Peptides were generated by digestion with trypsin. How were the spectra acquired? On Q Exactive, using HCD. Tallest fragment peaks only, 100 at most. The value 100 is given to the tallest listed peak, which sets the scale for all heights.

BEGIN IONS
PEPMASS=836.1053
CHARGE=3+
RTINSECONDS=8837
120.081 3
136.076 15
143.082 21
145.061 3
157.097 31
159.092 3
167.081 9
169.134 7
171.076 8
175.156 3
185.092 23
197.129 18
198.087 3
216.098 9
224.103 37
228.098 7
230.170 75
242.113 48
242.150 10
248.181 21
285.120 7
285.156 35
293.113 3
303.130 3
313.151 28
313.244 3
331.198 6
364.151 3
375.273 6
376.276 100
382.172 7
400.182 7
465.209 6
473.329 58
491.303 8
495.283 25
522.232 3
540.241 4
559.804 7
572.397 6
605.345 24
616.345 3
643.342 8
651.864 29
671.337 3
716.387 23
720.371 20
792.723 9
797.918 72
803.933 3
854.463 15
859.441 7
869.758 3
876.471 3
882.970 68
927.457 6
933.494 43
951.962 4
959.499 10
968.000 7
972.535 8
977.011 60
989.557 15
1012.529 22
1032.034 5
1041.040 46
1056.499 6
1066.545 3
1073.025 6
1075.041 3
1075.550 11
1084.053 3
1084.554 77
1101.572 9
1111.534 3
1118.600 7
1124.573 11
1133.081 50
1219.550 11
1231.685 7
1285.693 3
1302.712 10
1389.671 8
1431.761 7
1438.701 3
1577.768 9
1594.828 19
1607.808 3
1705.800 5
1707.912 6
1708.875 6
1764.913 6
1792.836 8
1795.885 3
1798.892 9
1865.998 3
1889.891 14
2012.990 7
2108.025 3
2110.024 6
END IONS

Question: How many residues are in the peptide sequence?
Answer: 22 residues in total.

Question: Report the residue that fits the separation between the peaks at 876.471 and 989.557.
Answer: Delta = 113.086; match: leucine or isoleucine (L/I) (residue mass 113.084).

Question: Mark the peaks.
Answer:
- y1, 376.276
- y18++, 1084.554
- tag ion, 230.170
- y11++, 797.918
- y13++, 882.970
- y15++, 977.011
- y19++, 1133.081
- int. PSG, 242.113
- y17++, 1041.040
- y14++, 933.494
- int. PSG-H2O, 224.103
- int. PS-CO, 157.097
- y9++, 651.864
- int. PSGA, 313.151
- y6++, 495.283
- y3, 605.345
- int. PS, 185.092
- y10++, 716.387
- y16++, 1012.529
- b2, 143.082
- y4, 720.371
- y11, 1594.828
- int. VP, 197.129
- y6, 989.557
- y12++, 854.463
- Imm-Y, 136.076
- b12, 1075.550
- y19-NH3++, 1124.573
- y9, 1302.712
- b3, 242.150
- int. PS-H2O, 167.081
- int. SGA, 216.098
- y7-NH3, 1101.572
- y6-NH3, 972.535
- y2, 491.303
- y10, 1431.761
- y7, 1118.600
- int. PSGAS, 400.182
- int. VP-CO, 169.134
- y5-NH3, 859.441
- y15-H2O++, 968.000
- y8, 1231.685
- y7++, 559.804
- y12, 1707.912
- y17-H2O++, 1032.034
- int. SGA-H2O, 198.087
- int. YEA, 364.151
- y5, 876.471
- int. YE, 293.113
- y8++, 616.345
- y9-NH3, 1285.693
- int. SGAS, 303.130
- int. SG, 145.061

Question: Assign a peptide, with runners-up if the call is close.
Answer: AAVPSGASTGIYEALELRDNDK[TMT6plex] - confident

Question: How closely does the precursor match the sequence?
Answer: The m/z should be 836.1044 in theory, so the error is +1.1 ppm.

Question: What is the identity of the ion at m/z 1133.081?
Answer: The signal at m/z 1133.081 corresponds to y19++, namely the last 19 residues (PSGASTGIYEALELRDNDK), charge 2+.

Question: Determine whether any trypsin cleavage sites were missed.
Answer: The enzyme failed to cut after R18, giving a count of 1.